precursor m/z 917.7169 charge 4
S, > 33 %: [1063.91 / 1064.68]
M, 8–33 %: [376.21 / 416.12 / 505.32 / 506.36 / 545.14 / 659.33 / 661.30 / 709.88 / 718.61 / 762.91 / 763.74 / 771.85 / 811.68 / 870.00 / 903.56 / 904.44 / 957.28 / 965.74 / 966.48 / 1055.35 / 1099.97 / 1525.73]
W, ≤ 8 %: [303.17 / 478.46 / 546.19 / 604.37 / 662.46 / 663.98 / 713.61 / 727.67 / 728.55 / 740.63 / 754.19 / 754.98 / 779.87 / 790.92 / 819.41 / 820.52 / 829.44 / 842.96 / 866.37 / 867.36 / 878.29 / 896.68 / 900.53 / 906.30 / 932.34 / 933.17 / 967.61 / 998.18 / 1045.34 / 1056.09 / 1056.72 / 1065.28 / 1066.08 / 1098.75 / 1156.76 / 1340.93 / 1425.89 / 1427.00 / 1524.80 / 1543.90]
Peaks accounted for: b(2) 303.17 | y(1) 376.21 | b(3) 416.12 | y(2) 505.32 | y(2) M+1 506.36 | b(4) 545.14 | b(4) M+1 546.19 | y(3) 604.37 | b(5) 659.33 | y(4) 661.30 | y(4) M+1 662.46 | y(5) 718.61 | b(14)++ 771.85 | y(6) 819.41 | y(6) M+1 820.52 | b(16)++ 870.00 | b(8) 957.28 | y(17)++ 965.74 | b(19)++ 1056.09 | y(19)++ 1063.91 | b(14)-NH3 1525.73
Interpretation: [Acetyl]-MEIENPSNPTQTSAPVPQFPALSAVEATGGVEK[TMT6plex] [0.99]
Theoretical neutral mass: 3666.8290 Da
Species: Paratrimastix pyriformis
Neutral mass: 3666.838 Da
Residues the ladder does not order: M1-E2, P6-N8, P9-A14, P15-V16, P17-F19, P20-A27

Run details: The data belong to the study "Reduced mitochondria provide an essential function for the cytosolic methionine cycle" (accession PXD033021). The biological material was derived from Paratrimastix pyriformis. Experimental condition: material: cells; tmt channels: differential centrifugation subcellular fractions (LOPIT). Digestion enzyme: trypsin. Fragmentation was carried out by CID, with Orbitrap Fusion as the instrument. MS2 resolution: low (0.5 m/z tolerance).